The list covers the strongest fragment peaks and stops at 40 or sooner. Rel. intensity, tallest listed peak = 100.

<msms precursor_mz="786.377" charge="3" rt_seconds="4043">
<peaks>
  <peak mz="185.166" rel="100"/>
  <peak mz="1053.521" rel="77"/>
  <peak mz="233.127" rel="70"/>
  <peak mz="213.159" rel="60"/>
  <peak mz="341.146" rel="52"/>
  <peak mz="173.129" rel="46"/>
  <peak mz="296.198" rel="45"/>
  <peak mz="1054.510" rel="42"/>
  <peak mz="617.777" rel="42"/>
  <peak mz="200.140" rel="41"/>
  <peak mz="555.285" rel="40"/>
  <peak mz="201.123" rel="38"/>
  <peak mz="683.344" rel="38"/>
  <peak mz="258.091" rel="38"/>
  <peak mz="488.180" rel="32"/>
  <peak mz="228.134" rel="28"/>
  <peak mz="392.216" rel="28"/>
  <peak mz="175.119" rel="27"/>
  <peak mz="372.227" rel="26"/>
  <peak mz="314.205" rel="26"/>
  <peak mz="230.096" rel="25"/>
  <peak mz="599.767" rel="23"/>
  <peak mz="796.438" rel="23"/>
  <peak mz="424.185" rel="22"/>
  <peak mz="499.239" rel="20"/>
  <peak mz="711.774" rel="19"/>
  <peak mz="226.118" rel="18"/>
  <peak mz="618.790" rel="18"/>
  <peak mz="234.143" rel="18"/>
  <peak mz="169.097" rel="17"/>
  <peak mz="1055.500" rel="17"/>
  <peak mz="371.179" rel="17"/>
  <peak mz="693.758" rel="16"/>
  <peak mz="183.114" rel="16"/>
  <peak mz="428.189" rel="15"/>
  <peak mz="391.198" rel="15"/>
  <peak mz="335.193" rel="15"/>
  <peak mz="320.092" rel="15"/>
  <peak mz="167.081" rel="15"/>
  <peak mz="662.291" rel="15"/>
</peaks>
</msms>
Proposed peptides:
* IVTVGSPAGDM(+15.99)PYPC(+57.02)LGAYGTSK (good, 90%)
PTMs: oxidation on M11 and carbamidomethylation on C15
Taxon: Homo sapiens
Neutral mass: 2356.109 Da
Residues the ladder does not order: I1-V2, V4-Y13, P14-L16, G17-A18, S22-K23
Annotation:
mz,ion
185.166,a(2)
213.159,b(2)
226.118,int. PAG
234.143,y(2)
296.198,b(3)-H2O
314.205,b(3)
320.092,int. GDM(+15.99)
335.193,y(3)
341.146,int. PAGD
371.179,int. PC(+57.02)L
392.216,y(4)
488.180,int. PAGDM(+15.99)
555.285,y(5)
683.344,y(7)
1053.521,y(10)

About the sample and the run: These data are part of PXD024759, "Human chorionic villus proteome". Taxonomy: Homo sapiens. Sample details: material: chorionic villus. Proteolysis: trypsin. The measurements were made on Q Exactive.